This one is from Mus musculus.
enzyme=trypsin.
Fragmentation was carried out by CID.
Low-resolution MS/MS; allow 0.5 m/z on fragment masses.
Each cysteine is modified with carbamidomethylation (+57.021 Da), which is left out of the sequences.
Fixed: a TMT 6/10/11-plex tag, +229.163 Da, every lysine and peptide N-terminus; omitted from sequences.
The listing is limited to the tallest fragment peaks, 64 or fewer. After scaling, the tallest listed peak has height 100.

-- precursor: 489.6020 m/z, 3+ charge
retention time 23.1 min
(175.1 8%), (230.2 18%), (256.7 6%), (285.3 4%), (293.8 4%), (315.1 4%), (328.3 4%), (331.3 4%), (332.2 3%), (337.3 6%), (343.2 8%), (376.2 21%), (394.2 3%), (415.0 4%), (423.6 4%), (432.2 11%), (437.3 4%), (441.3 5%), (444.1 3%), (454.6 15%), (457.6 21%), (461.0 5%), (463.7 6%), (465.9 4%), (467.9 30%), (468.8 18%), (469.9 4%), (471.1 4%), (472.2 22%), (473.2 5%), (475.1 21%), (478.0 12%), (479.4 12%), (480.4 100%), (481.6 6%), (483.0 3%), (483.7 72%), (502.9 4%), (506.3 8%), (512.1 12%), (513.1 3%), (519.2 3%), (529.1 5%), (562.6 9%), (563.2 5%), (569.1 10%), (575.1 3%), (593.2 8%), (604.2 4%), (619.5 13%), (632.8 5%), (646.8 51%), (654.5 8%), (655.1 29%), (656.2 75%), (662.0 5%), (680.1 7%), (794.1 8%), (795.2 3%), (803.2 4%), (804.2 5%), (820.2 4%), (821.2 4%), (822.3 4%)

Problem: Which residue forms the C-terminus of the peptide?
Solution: Arginine, symbol R.

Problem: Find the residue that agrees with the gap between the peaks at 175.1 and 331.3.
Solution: The separation is 156.2, consistent with arginine (R) at residue mass 156.1.

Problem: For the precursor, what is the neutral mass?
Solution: First m/z − 1.00728, then × 3: 1465.784 Da.

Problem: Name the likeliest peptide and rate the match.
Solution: IYSSNSGPTRR
Assignment confidence: 99%
Alternative assignments: none found

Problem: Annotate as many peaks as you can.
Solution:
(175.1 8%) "y(1)", (230.2 18%) "none", (256.7 6%) "none", (285.3 4%) "none", (293.8 4%) "y(5)^2", (315.1 4%) "none", (328.3 4%) "none", (331.3 4%) "y(2)", (332.2 3%) "none", (337.3 6%) "y(6)^2", (343.2 8%) "b(1)", (376.2 21%) "none", (394.2 3%) "y(7)^2", (415.0 4%) "none", (423.6 4%) "none", (432.2 11%) "y(3)", (437.3 4%) "none", (441.3 5%) "none", (444.1 3%) "none", (454.6 15%) "none", (457.6 21%) "none", (461.0 5%) "none", (463.7 6%) "none", (465.9 4%) "none", (467.9 30%) "none", (468.8 18%) "none", (469.9 4%) "none", (471.1 4%) "none", (472.2 22%) "y(9)-18^2", (473.2 5%) "none", (475.1 21%) "none", (478.0 12%) "none", (479.4 12%) "none", (480.4 100%) "none", (481.6 6%) "none", (483.0 3%) "none", (483.7 72%) "prec-18^3", (502.9 4%) "none", (506.3 8%) "b(2)", (512.1 12%) "none", (513.1 3%) "none", (519.2 3%) "none", (529.1 5%) "none", (562.6 9%) "y(10)^2", (563.2 5%) "none", (569.1 10%) "none", (575.1 3%) "none", (593.2 8%) "none", (604.2 4%) "none", (619.5 13%) "none", (632.8 5%) "none", (646.8 51%) "b(10)^2", (654.5 8%) "none", (655.1 29%) "none", (656.2 75%) "none", (662.0 5%) "none", (680.1 7%) "none", (794.1 8%) "none", (795.2 3%) "none", (803.2 4%) "none", (804.2 5%) "none", (820.2 4%) "none", (821.2 4%) "none", (822.3 4%) "none"

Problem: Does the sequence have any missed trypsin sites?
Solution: 1 missed: after R10.